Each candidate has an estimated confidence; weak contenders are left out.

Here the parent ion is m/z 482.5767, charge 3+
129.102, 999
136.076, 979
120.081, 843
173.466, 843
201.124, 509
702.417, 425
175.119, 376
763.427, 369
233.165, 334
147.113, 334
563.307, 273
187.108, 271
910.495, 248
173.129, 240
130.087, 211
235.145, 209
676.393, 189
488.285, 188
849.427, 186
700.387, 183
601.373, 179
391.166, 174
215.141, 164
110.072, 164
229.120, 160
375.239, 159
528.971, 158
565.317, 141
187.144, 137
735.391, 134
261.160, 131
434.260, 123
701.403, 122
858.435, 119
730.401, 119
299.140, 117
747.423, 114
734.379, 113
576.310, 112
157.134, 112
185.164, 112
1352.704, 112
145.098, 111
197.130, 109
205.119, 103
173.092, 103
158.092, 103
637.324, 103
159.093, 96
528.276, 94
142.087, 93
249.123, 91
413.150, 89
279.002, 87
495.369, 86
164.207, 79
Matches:
- VESGYFSLEK[Carboxymethyl]TK (confidence 0.75)
- something else (confidence 0.25)
Identified fragments: 120.08 Imm-F, 129.10 y1-H2O, 130.09 y1-NH3, 136.08 Imm-Y, 147.11 y1, 201.12 a2, 229.12 b2, 434.26 y3, 528.28 y8-H2O(2+), 563.31 y4, 676.39 y5, 763.43 y6, 910.50 y7

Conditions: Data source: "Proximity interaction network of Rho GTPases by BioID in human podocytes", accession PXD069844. Species of origin: Homo sapiens. Conditions of this sample: material: immortalized podocytes, streptavidin pulldown; treatment: BioID bait Rac1; genotype: wild type. For digestion, trypsin was used. Instrument | Orbitrap Fusion.